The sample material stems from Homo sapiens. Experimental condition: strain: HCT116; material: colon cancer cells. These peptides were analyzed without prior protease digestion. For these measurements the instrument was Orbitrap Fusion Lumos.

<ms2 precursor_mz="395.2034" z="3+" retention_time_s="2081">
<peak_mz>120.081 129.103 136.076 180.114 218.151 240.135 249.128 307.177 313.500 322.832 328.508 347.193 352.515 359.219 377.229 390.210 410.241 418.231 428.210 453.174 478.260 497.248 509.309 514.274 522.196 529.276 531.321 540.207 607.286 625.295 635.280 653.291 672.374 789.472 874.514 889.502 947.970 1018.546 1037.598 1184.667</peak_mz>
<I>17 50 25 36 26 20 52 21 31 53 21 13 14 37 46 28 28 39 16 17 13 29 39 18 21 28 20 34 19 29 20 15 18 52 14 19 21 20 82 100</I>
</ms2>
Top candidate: AEHDSILAEKA
ID confidence: 99%
PTMs: none
Monoisotopic mass: 1182.5881 Da
Bonds covered: 6 of 10
Protein match: Threonine--tRNA ligase 1, cytoplasmic (TARS1, P26639)
Position in protein: 66-76
Species: Homo sapiens
Order taken from the database: A1-D4, K10-A11
What each peak is:
ion	m/z
y4	418.23
b5	540.21
a6	625.30
y2	218.15
b5-H2O	522.20
b6-H2O	635.28
b4	453.17
b6	653.29
y3	347.19